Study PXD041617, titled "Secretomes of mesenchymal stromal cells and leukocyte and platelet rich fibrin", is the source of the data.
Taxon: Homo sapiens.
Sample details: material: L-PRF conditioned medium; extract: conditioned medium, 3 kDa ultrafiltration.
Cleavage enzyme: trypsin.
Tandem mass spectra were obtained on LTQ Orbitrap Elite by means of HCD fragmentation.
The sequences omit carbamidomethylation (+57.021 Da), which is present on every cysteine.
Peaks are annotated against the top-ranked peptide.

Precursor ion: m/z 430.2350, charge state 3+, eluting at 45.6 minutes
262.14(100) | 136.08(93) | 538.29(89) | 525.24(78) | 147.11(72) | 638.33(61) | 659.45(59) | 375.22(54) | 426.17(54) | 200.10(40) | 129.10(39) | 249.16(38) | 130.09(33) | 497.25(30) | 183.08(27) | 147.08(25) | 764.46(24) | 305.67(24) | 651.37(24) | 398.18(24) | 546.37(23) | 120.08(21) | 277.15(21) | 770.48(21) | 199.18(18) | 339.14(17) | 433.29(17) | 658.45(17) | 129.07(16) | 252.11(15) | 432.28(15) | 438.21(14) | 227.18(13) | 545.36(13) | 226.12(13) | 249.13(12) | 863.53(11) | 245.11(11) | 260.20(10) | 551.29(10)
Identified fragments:
y2	262.14
imm(Y)	136.08
y4	538.29
b5	525.24
y1	147.11
b6	638.33
y3	375.22
b4	426.17
y1-H2O	129.10
int IY-CO	249.16
y1-NH3	130.09
a5	497.25
a2	147.08
y6	764.46
y5	651.37
a4	398.18
int IY	277.15
int LI-CO	199.18
int SNH	339.14
int NH	252.11
int SNHV	438.21
int LI	227.18
y7	863.53
y2-NH3	245.11
Rank 1: SSNHVLIYLDK
How sure: confident, 99%
Theoretical neutral mass: 1287.6823 Da | Error: +0.7 ppm | Intensity explained: 74% | Cleavages seen: 7 of 10 | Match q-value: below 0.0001 | Protein match: Alpha-2-macroglobulin (A2M, P01023) | Position in protein: 1411-1421 | Species: Homo sapiens | Precursor neutral mass: 1287.683 Da | Cleavage: one end was not made by the enzyme